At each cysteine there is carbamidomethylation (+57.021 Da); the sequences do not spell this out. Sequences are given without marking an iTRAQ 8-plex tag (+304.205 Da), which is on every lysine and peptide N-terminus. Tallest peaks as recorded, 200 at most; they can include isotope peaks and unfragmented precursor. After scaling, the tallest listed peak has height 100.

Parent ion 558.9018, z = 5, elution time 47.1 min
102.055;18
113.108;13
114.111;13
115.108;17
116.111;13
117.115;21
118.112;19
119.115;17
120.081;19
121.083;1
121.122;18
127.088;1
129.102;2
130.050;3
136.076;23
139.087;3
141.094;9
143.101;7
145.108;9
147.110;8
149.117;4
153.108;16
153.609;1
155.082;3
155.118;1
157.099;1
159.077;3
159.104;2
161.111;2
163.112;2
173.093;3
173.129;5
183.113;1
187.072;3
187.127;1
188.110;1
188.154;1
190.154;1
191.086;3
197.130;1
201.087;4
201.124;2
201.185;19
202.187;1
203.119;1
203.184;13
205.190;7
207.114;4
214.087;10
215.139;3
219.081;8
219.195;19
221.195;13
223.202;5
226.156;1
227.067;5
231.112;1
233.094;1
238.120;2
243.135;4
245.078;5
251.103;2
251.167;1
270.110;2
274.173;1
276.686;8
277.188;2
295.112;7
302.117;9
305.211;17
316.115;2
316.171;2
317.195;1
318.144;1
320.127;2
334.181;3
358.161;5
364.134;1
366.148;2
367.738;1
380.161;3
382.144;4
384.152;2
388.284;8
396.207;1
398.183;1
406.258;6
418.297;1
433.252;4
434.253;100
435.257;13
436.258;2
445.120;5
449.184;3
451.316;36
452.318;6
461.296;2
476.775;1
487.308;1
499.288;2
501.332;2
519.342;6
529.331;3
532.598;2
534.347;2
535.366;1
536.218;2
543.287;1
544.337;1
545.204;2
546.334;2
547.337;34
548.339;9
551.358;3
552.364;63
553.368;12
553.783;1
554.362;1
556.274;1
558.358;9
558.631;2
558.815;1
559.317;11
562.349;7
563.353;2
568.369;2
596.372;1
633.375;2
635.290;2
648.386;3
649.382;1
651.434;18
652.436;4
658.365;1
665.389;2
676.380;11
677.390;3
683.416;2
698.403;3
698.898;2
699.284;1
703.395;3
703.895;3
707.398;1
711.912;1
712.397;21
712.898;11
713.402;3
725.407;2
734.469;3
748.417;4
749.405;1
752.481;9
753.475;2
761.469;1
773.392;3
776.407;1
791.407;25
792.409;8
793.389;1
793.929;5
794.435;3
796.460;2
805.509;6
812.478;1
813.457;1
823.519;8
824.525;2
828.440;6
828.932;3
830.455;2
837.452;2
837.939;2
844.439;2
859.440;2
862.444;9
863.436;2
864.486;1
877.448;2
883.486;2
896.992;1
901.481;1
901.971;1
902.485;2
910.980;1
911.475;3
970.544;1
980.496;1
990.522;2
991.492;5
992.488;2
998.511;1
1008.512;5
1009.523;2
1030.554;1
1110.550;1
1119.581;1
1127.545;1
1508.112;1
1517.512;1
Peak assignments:
451.316  y(1)
552.364  y(2)
276.686  y(2) 2+
651.434  y(3)
752.481  y(4)
823.519  y(5)
970.544  y(6)
434.253  b(1)
547.337  b(2)
676.380  b(3)
791.407  b(4)
862.444  b(5)
991.492  b(6)
712.397  b(7) 2+
793.929  b(8) 2+
837.452  b(9) 2+
910.980  b(10) 2+
534.347  y(2)-H2O
734.469  y(4)-H2O
367.738  y(4)-H2O 2+
805.509  y(5)-H2O
476.775  y(6)-H2O 2+
529.331  b(2)-H2O
658.365  b(3)-H2O
773.392  b(4)-H2O
844.439  b(5)-H2O
703.395  b(7)-H2O 2+
828.440  b(9)-H2O 2+
901.971  b(10)-H2O 2+
406.258  a(1)
519.342  a(2)
648.386  a(3)
155.082  internal AT-H2O
159.077  internal DA-CO
173.093  internal AT
173.129  internal TV-CO
183.113  internal TV-H2O
187.072  internal DA
191.086  internal M(ox)A-CO
201.087  internal AE
201.124  internal TV
215.139  internal IE-CO
219.081  internal M(ox)A
227.067  internal ED-H2O
233.094  internal YS-H2O
243.135  internal IE
245.078  internal ED
251.103  internal YS
295.112  internal FM(ox)
302.117  internal M(ox)AT-H2O
316.115  internal EDA
320.127  internal M(ox)AT
358.161  internal IED
364.134  internal SFM(ox)-H2O
366.148  internal FM(ox)A
382.144  internal SFM(ox)
544.337  internal EK-H2O
545.204  internal YSFM(ox)
562.349  internal EK
568.369  internal KY-CO
596.372  internal KY
707.398  internal EKY-H2O
725.407  internal EKY
748.417  internal DAEK
796.460  internal AEKY
102.055  imm(E)
136.076  imm(Y)
305.211  intact tag
113.108  tag reporter
114.111  tag reporter
115.108  tag reporter
116.111  tag reporter
117.115  tag reporter
118.112  tag reporter
119.115  tag reporter
121.122  tag reporter
277.188  y(2) 2+ iso1
435.257  b(1) iso1
436.258  b(1) iso2
452.318  y(1) iso1
548.339  b(2) iso1
553.368  y(2) iso1
554.362  y(2) iso2
563.353  internal EK iso1
649.382  a(3) iso1
652.436  y(3) iso1
677.390  b(3) iso1
703.895  b(7)-H2O 2+ iso1
712.898  b(7) 2+ iso1
713.402  b(7) 2+ iso2
753.475  y(4) iso1
792.409  b(4) iso1
794.435  b(8) 2+ iso1
824.525  y(5) iso1
828.932  b(9)-H2O 2+ iso1
863.436  b(5) iso1
902.485  b(10)-H2O 2+ iso1
911.475  b(10) 2+ iso1
992.488  b(6) iso1
Match: EIEDAEKYSFM(ox)ATVTK (prob. 90%)
Source protein: Adenosylhomocysteinase-like 1 (Ahcyl1, A0A8L2UQN5) | Order not fixed by the main ion series: none

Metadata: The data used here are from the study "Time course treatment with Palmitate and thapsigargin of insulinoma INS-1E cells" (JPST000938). The sample was prepared from Rattus rattus. Experimental condition: material: INS-1E insulinoma cells; strain: INS-1E. Proteins were cut into peptides with trypsin. Fragmentation by HCD; spectra measured on LTQ Orbitrap Velos.